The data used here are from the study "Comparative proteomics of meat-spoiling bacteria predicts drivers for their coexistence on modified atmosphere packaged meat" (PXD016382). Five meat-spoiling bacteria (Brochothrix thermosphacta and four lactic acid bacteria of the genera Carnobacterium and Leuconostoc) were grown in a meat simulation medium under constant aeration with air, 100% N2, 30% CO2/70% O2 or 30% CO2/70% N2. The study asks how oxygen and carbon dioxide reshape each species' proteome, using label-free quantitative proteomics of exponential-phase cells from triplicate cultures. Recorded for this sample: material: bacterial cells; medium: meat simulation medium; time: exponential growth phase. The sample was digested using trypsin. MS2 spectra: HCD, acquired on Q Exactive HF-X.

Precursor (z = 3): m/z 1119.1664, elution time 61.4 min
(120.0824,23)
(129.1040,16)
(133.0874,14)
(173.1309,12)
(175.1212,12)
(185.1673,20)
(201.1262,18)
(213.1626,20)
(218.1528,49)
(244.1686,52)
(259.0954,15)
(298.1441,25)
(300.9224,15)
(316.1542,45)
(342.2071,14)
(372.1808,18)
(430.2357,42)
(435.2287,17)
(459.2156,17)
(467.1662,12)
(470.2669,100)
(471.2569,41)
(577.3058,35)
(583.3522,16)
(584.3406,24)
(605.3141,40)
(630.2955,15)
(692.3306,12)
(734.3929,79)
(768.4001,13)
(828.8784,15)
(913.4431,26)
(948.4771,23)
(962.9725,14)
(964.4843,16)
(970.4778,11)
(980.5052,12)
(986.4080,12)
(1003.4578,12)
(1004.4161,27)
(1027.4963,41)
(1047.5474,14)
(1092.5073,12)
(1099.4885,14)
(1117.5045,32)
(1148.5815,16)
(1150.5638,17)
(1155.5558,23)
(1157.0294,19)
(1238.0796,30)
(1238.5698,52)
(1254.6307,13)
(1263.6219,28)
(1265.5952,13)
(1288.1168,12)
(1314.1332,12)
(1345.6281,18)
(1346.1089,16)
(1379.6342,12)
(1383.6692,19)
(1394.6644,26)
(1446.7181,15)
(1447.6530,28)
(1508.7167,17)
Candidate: ISDFGM(ox)DVYEEEVGLFNEDWSGKDFPDAK - good
Precursor mass error: +6.6 ppm
Explained intensity: 30%
Bond coverage: 13 of 28
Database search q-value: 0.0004
Observed mass: 3354.477 Da
Residues the ladder does not order: I1-S2, F4-V8, Y9-E11, G14-E18, S21-K23, P26-D27, A28-K29
Identified fragments: 218.1528 is y2 | 430.2357 is y4 | 577.3058 is y5 | 692.3306 is y6 | 964.4843 is y9 | 1150.5638 is y10 | 1265.5952 is y11 | 913.4431 is y16²⁺ | 962.9725 is y17²⁺ | 1027.4963 is y18²⁺ | 1238.0796 is y21²⁺ | 201.1262 is b2 | 316.1542 is b3 | 129.1040 is y1-H2O | 298.1441 is b3-H2O | 173.1309 is a2 | 467.1662 is internal DFGM(ox) | 120.0824 is Imm-F